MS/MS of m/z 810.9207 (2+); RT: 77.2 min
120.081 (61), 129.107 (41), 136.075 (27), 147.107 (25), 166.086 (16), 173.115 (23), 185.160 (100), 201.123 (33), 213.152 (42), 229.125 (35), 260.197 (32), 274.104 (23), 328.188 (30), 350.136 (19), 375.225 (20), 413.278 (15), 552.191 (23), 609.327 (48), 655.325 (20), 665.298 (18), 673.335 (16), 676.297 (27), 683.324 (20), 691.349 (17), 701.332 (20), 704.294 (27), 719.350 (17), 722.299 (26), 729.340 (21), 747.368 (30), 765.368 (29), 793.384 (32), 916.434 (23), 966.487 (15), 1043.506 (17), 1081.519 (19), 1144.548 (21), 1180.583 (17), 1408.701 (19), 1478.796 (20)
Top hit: IVDLVDELDKDTVF - firm, 99%
Mods: none | Theoretical neutral mass: 1619.8294 Da | Precursor mass error: -1.6 ppm | Intensity explained: 21% | Bonds covered: 7 of 13 | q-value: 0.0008 | Cleavage: one end was not made by the enzyme
Fragment annotation:
120.081: F immonium
166.086: y1
328.188: b3
609.327: y5
966.487: y8
1081.519: y9
1180.583: y10
1408.701: y12

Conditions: Proteins were proteolysed with trypsin.